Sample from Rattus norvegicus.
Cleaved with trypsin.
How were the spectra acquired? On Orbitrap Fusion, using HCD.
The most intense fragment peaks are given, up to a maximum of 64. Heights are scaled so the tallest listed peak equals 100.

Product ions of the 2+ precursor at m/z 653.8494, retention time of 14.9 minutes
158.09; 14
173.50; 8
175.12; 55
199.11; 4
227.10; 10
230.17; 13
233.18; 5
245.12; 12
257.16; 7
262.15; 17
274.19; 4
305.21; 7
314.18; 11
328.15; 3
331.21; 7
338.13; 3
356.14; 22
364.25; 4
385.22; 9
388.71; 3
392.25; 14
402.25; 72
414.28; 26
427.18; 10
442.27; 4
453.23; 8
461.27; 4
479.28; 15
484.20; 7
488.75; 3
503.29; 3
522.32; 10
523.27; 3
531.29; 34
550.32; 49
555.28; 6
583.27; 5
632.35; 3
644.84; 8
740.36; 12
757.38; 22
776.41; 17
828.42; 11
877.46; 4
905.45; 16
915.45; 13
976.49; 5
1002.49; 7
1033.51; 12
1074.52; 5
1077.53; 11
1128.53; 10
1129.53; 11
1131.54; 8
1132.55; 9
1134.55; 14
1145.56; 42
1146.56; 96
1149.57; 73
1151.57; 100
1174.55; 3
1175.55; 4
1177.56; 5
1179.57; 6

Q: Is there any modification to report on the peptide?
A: Yes, specifically a TMTpro tag on the N-terminus.

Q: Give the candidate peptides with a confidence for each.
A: (tmtpro)-SSAPEEAGVR
Probability correct: 99%

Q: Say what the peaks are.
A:
402.25: y4+
175.12: y1+
550.32: b3+
531.29: y5+
757.38: y7+
356.14: int. PEE
776.41: b5+
905.45: b6+
479.28: b2+
392.25: b1+
158.09: y1-NH3+
915.45: y9+
1033.51: b8+
740.36: y7-NH3+
314.18: y3-NH3+
828.42: y8+
522.32: a3+
227.10: int. PE
427.18: int. APEE
385.22: y4-NH3+
644.84: p-H2O++
331.21: y3+
484.20: int. PEEAG
305.21: cleaved tag
257.16: y2-NH3+
583.27: int. PEEAGV
976.49: b7+
877.46: a6+
364.25: a1+
461.27: b2-H2O+
199.11: int. PE-CO
274.19: y2+
338.13: int. PEE-H2O

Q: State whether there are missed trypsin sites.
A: No, none.

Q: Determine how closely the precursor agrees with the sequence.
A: Taking 653.8497 as the calculated m/z, the error equals -0.5 ppm.

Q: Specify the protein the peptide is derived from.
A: C2CD2-like (C2cd2l, F7EUW3), residues 77 to 86.